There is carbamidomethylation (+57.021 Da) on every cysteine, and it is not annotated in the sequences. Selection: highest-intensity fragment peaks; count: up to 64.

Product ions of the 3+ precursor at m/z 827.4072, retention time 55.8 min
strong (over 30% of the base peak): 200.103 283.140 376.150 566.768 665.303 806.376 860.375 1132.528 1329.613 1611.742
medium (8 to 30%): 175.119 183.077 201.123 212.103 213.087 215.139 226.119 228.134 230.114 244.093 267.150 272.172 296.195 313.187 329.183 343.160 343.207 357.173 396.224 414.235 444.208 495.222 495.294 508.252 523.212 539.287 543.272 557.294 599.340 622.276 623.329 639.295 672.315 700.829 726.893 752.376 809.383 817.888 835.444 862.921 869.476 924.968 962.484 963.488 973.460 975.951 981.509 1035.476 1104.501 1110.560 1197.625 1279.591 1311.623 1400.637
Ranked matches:
1) AQLTVQDIPNAPQMLGMECHVK - 99%
PTMs: only the fixed ones; Intensity explained: 60%; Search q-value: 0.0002; Source protein: Neuroglian (PSYICH_LOCUS4251, A0A9P0G7T6); Position in protein: 603-624; Taxon: Psylliodes chrysocephalus; Observed mass: 2479.200 Da
Matched peaks: b_2-NH3 at 183.077 | b_2 at 200.103 | internal TV at 201.123 | internal PN at 212.103 | internal LT at 215.139 | internal PQ at 226.119 | internal VQ at 228.134 | internal QD at 244.093 | internal PNA at 283.140 | b_3 at 313.187 | internal TVQ at 329.183 | internal VQD at 343.160 | b_4-H2O at 396.224 | b_4 at 414.235 | internal TVQD at 444.208 | b_5-H2O at 495.294 | internal PNAPQ at 508.252 | y_4 at 543.272 | internal PNAPQM at 639.295 | y_11²⁺ at 665.303 | y_5 at 672.315 | y_12²⁺ at 700.829 | y_14²⁺ at 806.376 | y_7 at 860.375 | y_15²⁺ at 862.921 | b_8 at 869.476 | y_8 at 973.460 | y_17-NH3²⁺ at 975.951 | y_9 at 1104.501 | y_11 at 1329.613 | y_12 at 1400.637 | y_14 at 1611.742

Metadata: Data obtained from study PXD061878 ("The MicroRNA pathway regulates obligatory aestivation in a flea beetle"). The sample was taken from Psylliodes chrysocephalus. Experimental condition: material: whole body, adult females (pool of 4). The proteins were cleaved with trypsin. Fragmentation was carried out by HCD, with Q Exactive as the instrument.